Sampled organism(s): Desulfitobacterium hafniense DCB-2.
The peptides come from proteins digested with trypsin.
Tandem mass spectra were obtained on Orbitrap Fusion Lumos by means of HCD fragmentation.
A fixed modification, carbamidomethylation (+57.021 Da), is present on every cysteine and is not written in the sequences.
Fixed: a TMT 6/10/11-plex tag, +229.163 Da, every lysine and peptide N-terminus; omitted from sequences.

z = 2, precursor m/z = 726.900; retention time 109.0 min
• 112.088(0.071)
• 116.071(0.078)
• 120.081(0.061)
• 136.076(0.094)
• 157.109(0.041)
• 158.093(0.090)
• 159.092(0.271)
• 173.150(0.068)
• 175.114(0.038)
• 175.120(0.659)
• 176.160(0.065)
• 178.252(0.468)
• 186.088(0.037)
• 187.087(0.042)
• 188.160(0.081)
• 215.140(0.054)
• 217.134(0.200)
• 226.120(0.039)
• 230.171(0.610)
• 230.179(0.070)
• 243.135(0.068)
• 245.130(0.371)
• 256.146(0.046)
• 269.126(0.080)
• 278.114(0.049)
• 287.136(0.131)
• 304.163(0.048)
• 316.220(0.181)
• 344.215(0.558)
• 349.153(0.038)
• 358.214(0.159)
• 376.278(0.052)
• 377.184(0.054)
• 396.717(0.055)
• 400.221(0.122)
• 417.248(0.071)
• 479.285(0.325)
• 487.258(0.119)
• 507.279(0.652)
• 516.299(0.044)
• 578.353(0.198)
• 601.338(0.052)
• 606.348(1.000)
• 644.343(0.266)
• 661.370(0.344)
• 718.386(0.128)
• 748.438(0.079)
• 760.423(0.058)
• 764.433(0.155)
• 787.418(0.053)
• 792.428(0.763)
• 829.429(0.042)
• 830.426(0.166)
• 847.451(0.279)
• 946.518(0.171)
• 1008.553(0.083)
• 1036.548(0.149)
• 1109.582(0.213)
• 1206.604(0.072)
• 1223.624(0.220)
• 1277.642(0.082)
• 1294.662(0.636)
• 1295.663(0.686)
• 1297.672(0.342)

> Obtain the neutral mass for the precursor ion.
1451.785 Da [(m/z − 1.00728) × 2].

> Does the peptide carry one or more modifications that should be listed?
None to report.

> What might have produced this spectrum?
NYVWPFLER
Posterior probability: 99%
Not ruled out: none

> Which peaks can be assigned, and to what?
imm R-17 112.088, imm F 120.081, imm Y 136.076, y1-18 157.109, y1-17 158.093, imm W 159.092, y1 175.120, int(LE-28) 215.140, int(PF-28) 217.134, intact tag 230.171, int(LE) 243.135, int(PF) 245.130, y2-17 287.136, y2 304.163, a1 316.220, b1 344.215, int(PFL) 358.214, y3-17 400.221, y3 417.248, a2 479.285, int(PFLE) 487.258, b2 507.279, a3 578.353, b3 606.348, y5-17 644.343, y5 661.370, p-17^2+ 718.386, a4 764.433, b4 792.428, y6-17 830.426, y6 847.451, y7 946.518, a6 1008.553, b6 1036.548, y8 1109.582

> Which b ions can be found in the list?
b1, b2, b3, b4 and b6.

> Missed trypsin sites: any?
Missed sites: 0.

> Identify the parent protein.
Putative competence-damage inducible protein (cinA, B8G081), residues 162 to 170.